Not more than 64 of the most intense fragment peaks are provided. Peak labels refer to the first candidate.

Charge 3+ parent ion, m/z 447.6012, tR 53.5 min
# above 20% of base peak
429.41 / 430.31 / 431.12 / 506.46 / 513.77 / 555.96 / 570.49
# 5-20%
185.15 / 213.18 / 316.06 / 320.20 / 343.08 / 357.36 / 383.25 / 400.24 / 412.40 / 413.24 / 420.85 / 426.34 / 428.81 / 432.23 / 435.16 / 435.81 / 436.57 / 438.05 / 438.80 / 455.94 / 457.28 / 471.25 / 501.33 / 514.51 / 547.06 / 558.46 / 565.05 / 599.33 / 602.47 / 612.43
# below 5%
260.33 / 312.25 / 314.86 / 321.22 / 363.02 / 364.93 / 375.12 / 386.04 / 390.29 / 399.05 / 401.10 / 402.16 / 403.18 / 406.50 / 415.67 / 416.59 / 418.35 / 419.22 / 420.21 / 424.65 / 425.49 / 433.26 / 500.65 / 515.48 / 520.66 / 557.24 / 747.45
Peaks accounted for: {"y(4)": 400.24, "y(5)": 501.33, "y(11)²⁺": 565.05, "b(2)": 213.18, "b(3)": 312.25, "b(6)": 599.33, "b(9)²⁺": 471.25, "y(10)-H2O²⁺": 506.46, "a(2)": 185.15, "y(4) isotope": 401.10}
Proposed sequence: VLVTSVLQTPAGR - highly likely
Formula: C59H105N17O18 | Calculated monoisotopic mass: 1339.7823 Da | Mass error: -0.4 ppm | Share of listed intensity explained: 15% | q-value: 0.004 | Neutral mass: 1339.782 Da

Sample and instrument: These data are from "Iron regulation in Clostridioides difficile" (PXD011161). This one is from Clostridioides difficile 050-P50-2011. Conditions of this sample: material: cells (cytoplasmic proteome); genotype: wild type; treatment: high iron; dose: 15 µM iron; time: exponential growth phase; medium: Clostridium difficile minimal medium (CDMM). The protein sample was treated with trypsin for digestion. Instrument: LTQ Orbitrap Elite, CID. The fragment scans are low resolution (about ±0.5 m/z).